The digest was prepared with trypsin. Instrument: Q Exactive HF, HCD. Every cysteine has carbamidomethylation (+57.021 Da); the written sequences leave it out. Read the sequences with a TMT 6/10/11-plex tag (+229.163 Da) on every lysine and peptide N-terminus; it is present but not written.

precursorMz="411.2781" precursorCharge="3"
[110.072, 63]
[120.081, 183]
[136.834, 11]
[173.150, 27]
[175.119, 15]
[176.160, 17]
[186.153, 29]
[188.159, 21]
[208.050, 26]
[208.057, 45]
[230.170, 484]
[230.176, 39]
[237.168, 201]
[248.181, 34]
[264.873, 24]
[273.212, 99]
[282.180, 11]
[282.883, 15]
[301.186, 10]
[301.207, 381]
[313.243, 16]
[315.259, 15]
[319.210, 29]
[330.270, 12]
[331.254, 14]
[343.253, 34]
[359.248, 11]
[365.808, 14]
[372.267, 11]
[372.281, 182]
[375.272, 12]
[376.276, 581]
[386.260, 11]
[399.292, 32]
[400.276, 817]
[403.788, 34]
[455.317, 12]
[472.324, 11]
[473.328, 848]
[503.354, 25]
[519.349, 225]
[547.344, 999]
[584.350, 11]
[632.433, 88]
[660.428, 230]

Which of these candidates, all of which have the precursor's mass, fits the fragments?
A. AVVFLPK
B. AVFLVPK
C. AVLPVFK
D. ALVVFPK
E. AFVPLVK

The answer is B, AVFLVPK. Count the b and y ions that match: 5 for A, 7 for B, 3 for C, 4 for D and 3 for E.

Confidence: fairly confident, 95%
Ion assignments: y1 (376.276) | y2 (473.328) | y2^2 (237.168) | b1 (301.207) | b2 (400.276) | b3 (547.344) | b4 (660.428) | y1-NH3 (359.248) | y2-H2O (455.317) | a1 (273.212) | a2 (372.281) | a3 (519.349) | a4 (632.433) | imm F (120.081) | intact tag (230.170)